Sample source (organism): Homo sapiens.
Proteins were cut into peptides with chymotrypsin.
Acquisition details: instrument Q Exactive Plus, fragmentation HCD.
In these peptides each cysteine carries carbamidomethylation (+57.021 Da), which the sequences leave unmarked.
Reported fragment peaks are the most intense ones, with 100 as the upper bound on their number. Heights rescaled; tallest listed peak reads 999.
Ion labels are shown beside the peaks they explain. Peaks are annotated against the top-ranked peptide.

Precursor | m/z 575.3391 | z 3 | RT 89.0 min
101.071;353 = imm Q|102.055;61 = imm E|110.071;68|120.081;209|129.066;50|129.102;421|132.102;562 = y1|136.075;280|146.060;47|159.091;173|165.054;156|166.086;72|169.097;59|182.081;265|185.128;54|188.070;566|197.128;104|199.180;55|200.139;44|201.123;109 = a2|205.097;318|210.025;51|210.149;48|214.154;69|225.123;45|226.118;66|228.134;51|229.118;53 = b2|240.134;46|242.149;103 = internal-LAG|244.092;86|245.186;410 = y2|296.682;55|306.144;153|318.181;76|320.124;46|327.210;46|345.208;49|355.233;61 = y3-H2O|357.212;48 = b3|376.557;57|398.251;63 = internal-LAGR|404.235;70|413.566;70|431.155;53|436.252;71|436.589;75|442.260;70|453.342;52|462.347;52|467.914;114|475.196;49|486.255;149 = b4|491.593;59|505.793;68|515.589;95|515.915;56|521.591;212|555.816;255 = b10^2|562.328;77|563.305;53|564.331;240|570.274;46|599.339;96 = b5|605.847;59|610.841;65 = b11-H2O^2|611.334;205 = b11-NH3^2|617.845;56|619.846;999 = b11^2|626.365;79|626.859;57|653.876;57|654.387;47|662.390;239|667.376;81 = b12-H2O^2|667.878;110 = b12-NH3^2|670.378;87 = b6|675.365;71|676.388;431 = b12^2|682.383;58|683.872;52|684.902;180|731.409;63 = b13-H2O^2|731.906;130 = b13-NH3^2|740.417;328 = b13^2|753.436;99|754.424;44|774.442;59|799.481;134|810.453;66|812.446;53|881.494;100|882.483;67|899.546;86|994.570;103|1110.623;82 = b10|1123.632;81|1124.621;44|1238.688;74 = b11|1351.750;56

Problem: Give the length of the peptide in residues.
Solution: Its length is 15 residues.

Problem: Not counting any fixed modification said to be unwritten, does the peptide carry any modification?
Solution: No, nothing to report.

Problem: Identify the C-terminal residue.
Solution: Leucine or isoleucine (L/I).

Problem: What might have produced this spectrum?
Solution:
* LDKELAGRVQQIQLL 0.99